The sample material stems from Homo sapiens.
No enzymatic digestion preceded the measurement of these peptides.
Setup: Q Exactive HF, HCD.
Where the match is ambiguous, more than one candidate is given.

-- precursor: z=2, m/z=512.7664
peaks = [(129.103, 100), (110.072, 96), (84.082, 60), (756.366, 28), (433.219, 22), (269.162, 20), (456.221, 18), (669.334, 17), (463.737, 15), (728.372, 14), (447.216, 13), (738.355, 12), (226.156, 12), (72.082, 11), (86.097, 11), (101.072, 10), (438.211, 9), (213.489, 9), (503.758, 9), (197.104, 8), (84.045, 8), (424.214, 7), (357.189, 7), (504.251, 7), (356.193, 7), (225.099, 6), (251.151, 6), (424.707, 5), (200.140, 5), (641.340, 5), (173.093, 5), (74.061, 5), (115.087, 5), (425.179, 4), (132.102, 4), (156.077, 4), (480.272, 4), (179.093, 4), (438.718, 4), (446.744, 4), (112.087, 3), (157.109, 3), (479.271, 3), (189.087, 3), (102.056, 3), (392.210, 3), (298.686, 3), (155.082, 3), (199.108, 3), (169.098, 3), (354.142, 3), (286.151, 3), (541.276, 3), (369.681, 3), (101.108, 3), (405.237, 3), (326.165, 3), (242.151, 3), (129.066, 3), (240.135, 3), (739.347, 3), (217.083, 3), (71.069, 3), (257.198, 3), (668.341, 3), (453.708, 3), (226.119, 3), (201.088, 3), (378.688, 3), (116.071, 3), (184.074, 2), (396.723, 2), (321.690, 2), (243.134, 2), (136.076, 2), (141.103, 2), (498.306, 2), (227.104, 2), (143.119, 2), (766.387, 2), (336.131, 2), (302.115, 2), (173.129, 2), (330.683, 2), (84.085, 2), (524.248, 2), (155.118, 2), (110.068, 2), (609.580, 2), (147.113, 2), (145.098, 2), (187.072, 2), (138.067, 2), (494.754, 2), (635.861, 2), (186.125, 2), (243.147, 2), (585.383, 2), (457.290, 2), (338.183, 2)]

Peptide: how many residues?
It has 9 residues.

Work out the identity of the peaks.
132.102: y1+ +L, 269.162: y2+ +H, 356.193: y3+ +S, 668.341: y6+ +PSQ, 286.151: b2+ +RE, 357.189: b3+ +A, 541.276: b5+ +PS, 669.334: b6+ +Q, 756.366: b7+ +S, 378.688: b7++, 447.216: b8++ +H, 251.151: y2-H2O+, 338.183: y3-H2O+, 524.248: b5-NH3+, 326.165: b6-H2O++, 738.355: b7-H2O+, 739.347: b7-NH3+, 369.681: b7-H2O++, 438.211: b8-H2O++, 641.340: a6+, 728.372: a7+, 503.758: precursor-H2O++, 504.251: precursor-NH3++, 84.045: E-H2O immonium, 86.097: L/I immonium, 101.072: Q immonium, 102.056: E immonium, 110.072: H immonium, 112.087: R-NH3 immonium

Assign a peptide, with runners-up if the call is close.
REAPSQSHL - secure

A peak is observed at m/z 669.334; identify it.
m/z 669.334 is due to b6+, that is, the first 6 residues (REAPSQ), charge 1+.